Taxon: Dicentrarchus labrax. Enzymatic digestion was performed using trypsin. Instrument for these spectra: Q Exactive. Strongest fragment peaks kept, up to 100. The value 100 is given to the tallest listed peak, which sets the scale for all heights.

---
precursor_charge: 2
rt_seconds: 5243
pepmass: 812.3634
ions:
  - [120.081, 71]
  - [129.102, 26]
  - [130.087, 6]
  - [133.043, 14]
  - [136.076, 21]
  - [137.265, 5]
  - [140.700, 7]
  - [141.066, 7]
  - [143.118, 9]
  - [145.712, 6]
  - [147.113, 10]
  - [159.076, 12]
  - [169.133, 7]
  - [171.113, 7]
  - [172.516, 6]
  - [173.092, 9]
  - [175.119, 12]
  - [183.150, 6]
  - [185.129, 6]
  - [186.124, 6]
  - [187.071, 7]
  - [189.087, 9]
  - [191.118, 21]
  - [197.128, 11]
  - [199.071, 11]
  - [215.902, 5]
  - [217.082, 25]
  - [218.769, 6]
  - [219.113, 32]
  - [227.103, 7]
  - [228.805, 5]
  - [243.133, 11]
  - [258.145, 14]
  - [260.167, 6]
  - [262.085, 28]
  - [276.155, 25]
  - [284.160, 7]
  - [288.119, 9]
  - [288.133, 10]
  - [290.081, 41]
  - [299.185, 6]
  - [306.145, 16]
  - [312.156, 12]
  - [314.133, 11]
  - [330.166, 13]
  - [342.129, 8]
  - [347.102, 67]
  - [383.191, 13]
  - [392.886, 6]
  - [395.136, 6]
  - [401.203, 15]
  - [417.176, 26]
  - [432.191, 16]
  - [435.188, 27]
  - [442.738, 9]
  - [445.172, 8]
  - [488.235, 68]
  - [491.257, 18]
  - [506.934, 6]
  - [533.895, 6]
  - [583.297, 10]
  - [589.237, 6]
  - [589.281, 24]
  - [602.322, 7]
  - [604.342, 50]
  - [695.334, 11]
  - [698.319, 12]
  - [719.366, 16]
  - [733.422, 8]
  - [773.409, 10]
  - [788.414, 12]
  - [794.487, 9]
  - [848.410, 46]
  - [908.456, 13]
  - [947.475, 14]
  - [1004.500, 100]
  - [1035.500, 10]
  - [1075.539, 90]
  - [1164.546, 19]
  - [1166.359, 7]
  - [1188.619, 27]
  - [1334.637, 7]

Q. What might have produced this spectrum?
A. C[+57.0215]EGIEFDAITPDEK
Estimated confidence: almost certain
Other candidates: n/a

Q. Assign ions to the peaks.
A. 120.081 is immonium F; 488.235 is y4; 347.102 is b3; 290.081 is b2; 262.085 is a2; 129.102 is y1-H2O; 276.155 is y2; 589.281 is y5; 1164.546 is y10; 401.203 is int. DAIT; 133.043 is a1; 258.145 is y2-H2O; 314.133 is int. TPD; 1035.500 is y9; 773.409 is y7; 147.113 is y1; 342.129 is int. PDE; 1334.637 is y12; 589.237 is b5; 130.087 is y1-NH3
Looks chimeric with: FASEIAGVEDLGTTGR/2 at m/z 811.90, with 175.119 is y1; 219.113 is b2; 306.145 is b3; 435.188 is b4; 491.257 is y5; 604.342 is y6; 719.366 is y7; 848.410 is y8; 947.475 is y9; 1004.500 is y10; 1075.539 is y11; 1188.619 is y12